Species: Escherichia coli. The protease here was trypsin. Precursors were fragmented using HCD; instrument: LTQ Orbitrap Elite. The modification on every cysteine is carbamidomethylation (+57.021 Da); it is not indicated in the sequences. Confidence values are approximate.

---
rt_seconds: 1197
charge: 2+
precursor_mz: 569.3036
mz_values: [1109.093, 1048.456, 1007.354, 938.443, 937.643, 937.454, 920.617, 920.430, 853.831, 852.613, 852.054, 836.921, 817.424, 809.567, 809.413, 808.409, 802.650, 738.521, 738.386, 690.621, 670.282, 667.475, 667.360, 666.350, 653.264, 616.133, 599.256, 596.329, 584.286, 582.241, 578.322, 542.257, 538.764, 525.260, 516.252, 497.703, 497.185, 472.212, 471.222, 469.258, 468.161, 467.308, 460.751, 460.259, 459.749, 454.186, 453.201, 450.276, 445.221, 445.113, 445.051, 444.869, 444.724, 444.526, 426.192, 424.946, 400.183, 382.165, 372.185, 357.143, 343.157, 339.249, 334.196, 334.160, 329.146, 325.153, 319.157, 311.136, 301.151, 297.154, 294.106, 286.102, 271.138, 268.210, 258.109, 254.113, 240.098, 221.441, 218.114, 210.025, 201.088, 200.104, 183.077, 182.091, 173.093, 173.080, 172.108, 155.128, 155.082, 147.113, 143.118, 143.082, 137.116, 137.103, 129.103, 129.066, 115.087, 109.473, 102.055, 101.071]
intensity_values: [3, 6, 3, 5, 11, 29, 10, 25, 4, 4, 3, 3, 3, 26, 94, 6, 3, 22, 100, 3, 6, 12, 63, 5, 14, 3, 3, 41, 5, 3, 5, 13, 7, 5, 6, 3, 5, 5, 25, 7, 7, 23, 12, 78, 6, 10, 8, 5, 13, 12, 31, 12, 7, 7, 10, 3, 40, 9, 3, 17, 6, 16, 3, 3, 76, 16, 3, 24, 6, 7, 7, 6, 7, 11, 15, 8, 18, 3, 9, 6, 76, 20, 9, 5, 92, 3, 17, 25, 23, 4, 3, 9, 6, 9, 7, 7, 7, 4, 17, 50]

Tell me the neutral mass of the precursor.
1136.593 Da, found by subtracting 1.00728 from the m/z and multiplying the difference by 2.

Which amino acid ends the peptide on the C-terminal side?
Lysine, i.e. K.

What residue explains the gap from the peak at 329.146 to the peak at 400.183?
Subtraction gives 71.037, which matches the residue mass of alanine (A) (71.037).

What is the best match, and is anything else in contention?
AEQAAAEQALK(+8), 99%

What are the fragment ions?
imm. Q 101.071 | imm. E 102.055 | AA-CO internal 115.087 | y_1-H2O 137.116 | AA internal 143.082 | y_1 155.128 | QA-CO internal 172.108 | a_2 173.093 | b_2-H2O 183.077 | QA internal 200.104 | b_2 201.088 | EQ-H2O internal 240.098 | EQ internal 258.109 | y_2 268.210 | QAA internal 271.138 | a_3 301.151 | b_3-H2O 311.136 | b_3 329.146 | y_6++ 334.196 | y_3 339.249 | AAAE internal 343.157 | a_4 372.185 | b_4 400.183 | y_4-NH3 450.276 | y_9-H2O++ 460.259 | y_9-NH3++ 460.751 | y_4 467.308 | y_9++ 469.258 | b_5 471.222 | b_6 542.257

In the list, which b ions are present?
b2, b3, b4, b5 and b6.

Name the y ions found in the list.
y1, y2, y3, y4, y6 and y9.

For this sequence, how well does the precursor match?
A theoretical m/z of 569.3031 puts the error at +0.8 ppm.

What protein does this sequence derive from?
Ribonuclease 3 (rnc, P0A7Y2), residues 211 to 221.